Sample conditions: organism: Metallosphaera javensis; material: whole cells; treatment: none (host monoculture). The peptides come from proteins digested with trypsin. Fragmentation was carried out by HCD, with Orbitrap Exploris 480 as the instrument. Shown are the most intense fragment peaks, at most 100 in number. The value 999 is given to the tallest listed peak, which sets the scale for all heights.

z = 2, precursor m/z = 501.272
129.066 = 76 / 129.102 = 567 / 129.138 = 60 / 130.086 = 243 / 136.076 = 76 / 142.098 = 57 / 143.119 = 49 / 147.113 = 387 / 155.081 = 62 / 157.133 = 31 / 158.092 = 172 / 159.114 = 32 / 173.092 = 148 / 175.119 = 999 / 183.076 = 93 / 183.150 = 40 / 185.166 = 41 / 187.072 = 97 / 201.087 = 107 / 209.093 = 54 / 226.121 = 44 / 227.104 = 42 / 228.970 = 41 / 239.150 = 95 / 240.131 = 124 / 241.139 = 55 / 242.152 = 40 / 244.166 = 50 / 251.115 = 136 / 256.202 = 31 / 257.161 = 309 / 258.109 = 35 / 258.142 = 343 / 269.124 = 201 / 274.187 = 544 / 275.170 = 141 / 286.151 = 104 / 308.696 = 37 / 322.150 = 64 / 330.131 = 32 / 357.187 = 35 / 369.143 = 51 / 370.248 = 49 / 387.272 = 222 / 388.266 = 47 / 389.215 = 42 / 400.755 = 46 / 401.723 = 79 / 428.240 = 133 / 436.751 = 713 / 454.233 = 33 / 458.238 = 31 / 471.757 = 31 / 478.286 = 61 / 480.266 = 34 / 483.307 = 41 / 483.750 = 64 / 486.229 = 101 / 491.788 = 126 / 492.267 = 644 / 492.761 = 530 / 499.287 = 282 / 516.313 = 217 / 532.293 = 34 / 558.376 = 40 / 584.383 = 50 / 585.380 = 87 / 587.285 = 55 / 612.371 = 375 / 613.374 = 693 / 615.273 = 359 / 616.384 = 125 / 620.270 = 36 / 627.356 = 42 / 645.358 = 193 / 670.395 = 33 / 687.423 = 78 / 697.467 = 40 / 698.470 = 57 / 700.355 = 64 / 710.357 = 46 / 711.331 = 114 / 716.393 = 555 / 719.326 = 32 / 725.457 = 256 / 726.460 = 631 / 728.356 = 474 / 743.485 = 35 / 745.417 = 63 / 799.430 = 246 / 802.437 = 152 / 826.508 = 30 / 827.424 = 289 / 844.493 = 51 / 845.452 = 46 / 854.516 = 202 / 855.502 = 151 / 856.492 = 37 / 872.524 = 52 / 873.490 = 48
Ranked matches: {"ERAEELVR": 0.99}
Mods: none
Formula: C41H72N14O15
Monoisotopic mass: 1000.5302 Da
Neutral mass: 1000.529 Da
Order not fixed by the main ion series: none
Assignments: y1 175.119, y7^2 436.751, prec-H2O^2 492.267, y6 716.393, y2 274.187, prec-NH3^2 492.761, b6 728.356, b5 615.273, y2-NH3 257.161, b7 827.424, y4-NH3 499.287, a7 799.430, y3 387.272, y4 516.313, b2-NH3 269.124, y5 645.358, y1-NH3 158.092, internal AE-CO 173.092, y7-NH3^2 428.240, b6-NH3 711.331, internal AE 201.087, b2 286.151, b4 486.229, internal AE-H2O 183.076, y3-NH3 370.248, b3 357.187, internal AEE 330.131, a4 458.238